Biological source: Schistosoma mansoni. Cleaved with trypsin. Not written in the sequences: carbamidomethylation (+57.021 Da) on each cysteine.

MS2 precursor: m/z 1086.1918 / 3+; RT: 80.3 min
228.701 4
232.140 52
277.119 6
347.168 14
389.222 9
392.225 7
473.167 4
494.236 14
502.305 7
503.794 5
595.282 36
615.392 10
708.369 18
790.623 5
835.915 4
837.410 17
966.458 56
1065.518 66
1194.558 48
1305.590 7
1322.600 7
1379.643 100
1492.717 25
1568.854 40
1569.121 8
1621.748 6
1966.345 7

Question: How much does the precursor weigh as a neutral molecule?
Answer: The value is 3255.554 Da, the product of (m/z − 1.00728) and 3.

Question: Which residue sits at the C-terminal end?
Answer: R (arginine).

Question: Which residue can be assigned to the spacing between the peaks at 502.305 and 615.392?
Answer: Spacing 113.087 -> leucine or isoleucine (L/I), residue mass 113.084.

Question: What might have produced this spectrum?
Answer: IKM[+15.9949]IIGDEELDQSFELGQEVEELTFDGR 99%

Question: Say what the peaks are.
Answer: 1379.643 -> y12 | 1065.518 -> y9 | 966.458 -> y8 | 232.140 -> y2 | 1194.558 -> y10 | 595.282 -> y5 | 1492.717 -> y13 | 708.369 -> y6 | 837.410 -> y7 | 347.168 -> y3 | 494.236 -> y4 | 615.392 -> b5 | 389.222 -> b3 | 1305.590 -> y11-NH3 | 502.305 -> b4 | 1621.748 -> y14 | 277.119 -> int. FE